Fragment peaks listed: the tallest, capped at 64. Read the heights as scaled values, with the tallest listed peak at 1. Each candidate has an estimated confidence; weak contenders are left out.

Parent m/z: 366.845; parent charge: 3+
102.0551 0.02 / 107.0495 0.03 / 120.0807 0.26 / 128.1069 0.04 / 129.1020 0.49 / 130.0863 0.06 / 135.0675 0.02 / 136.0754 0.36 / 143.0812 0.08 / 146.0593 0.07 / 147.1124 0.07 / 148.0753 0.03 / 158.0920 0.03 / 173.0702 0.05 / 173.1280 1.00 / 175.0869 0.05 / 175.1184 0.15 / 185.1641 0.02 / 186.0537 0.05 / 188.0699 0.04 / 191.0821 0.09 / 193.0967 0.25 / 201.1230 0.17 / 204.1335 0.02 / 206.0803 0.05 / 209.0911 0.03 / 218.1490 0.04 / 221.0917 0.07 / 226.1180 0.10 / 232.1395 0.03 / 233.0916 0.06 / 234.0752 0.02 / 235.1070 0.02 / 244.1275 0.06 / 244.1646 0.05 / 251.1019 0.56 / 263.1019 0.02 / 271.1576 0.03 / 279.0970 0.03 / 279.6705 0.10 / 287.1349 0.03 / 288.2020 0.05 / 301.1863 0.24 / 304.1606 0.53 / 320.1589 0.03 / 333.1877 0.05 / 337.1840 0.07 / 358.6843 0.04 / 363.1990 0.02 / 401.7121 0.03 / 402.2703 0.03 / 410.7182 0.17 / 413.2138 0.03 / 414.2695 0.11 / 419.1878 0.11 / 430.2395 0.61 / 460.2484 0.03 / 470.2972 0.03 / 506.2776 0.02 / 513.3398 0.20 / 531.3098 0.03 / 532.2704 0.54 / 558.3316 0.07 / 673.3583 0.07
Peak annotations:
ion	m/z
y1+ +R	175.1184
y2+ +G	232.1395
y3+ +T	333.1877
y4+ +P	430.2395
y5+ +K	558.3316
y5++	279.6705
y6+ +D	673.3583
y6++	337.1840
y7++ +F	410.7182
b2+ +DY	279.0970
y1-NH3+	158.0920
y4-NH3+	413.2138
y5-NH3++	271.1576
y7-H2O++	401.7121
a2+	251.1019
imm(F)	120.0807
imm(Y)	136.0754
Putative peptide: DYFDKPTGR
Match confidence: secure, 99%
Lower-ranked matches: none in contention
Modifications: none
Calculated monoisotopic mass: 1097.5142 Da
Backbone bonds with an ion: 7 of 8
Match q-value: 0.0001
From protein: GDSL esterase/lipase (AXG93_3524s1180, A0A176WTA8)
Location: 69-77
Precursor neutral mass: 1097.513 Da
Order not shown by the fragments: D1-Y2

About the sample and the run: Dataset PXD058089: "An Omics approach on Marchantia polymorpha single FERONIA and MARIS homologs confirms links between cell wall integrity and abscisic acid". The sample was prepared from Marchantia polymorpha. Experimental condition: run type: fraction series; material: thallus with rhizoids; pooled conditions: Tak-1, Tak-2, Mpfer-1, Mpmri-1; extract: strong cation exchange fractionation; fraction: SCX fraction 7. Digestion protease: trypsin. Acquired on Q Exactive Plus with HCD.